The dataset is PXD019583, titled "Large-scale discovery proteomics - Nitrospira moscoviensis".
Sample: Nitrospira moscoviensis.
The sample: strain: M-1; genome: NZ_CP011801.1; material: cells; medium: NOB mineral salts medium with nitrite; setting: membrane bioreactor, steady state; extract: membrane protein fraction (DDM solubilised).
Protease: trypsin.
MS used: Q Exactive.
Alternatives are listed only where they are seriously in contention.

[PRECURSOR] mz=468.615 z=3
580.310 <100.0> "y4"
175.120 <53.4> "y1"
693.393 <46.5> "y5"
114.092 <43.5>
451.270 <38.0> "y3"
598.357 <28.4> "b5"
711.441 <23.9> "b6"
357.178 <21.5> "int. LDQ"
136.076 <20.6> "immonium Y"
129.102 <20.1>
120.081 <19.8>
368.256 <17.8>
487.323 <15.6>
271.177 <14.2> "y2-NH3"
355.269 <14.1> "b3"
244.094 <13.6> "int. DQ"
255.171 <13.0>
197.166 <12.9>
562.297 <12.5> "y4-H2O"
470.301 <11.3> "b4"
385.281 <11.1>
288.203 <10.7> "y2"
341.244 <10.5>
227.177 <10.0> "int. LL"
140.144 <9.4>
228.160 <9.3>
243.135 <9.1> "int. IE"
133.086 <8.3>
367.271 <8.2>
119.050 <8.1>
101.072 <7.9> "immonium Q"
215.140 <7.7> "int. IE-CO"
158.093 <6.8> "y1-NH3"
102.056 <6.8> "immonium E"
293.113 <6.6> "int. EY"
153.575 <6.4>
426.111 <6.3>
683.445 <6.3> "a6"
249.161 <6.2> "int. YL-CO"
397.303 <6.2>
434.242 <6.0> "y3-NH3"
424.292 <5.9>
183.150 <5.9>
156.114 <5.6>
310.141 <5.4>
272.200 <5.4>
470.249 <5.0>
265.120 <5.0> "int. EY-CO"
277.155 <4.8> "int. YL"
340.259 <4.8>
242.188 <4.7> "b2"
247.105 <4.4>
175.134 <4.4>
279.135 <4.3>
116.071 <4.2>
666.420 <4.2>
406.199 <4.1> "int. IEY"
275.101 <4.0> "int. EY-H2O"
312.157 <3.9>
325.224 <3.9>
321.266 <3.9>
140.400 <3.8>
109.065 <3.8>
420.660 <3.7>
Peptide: KLLDQLIEYLR, firm
Modifications: none; Cleavages seen: 9 of 10; Protein match: OmpA-like domain-containing protein (NITMOv2_0169, A0A0K2G6X2); Neutral mass: 1402.823 Da